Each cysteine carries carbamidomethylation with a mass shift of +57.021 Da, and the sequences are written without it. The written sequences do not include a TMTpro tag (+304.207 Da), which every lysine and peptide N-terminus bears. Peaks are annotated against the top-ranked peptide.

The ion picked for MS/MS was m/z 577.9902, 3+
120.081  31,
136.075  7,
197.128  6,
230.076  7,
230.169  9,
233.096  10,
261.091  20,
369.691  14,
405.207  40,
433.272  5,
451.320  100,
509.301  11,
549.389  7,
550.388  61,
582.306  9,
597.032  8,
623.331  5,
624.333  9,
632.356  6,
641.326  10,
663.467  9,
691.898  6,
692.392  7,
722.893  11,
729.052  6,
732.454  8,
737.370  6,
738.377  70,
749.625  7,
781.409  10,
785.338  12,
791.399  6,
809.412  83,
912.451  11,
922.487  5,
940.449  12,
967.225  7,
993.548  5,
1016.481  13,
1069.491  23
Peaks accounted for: 451.320 -> y1, 550.388 -> y2, 663.467 -> y3, 509.301 -> b2, 624.333 -> b3, 738.377 -> b4, 809.412 -> b5, 940.449 -> b6, 1069.491 -> b7, 791.399 -> b5-18, 912.451 -> a6, 230.076 -> internal-DN, 233.096 -> internal-ME-28, 261.091 -> internal-ME, 120.081 -> F immonium
Proposed sequence: GFDNAMELVK
Probability correct: 0.99
Runners-up: n/a
Formula: C65[13C]14H128N14[15N]4O22S
Theoretical neutral mass: 1730.9522 Da
Mass error: -2.0 ppm
Intensity explained: 67%
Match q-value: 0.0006
Organism: Homo sapiens
Observed mass: 1730.949 Da

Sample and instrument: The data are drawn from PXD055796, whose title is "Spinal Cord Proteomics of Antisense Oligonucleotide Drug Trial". Sample from Homo sapiens. Sample details: run type: fraction series; material: spinal cord tissue; extract: high-pH reversed-phase peptide fraction; fraction: 87. enzyme=trypsin. Tandem mass spectra were obtained on Orbitrap Astral by means of HCD fragmentation.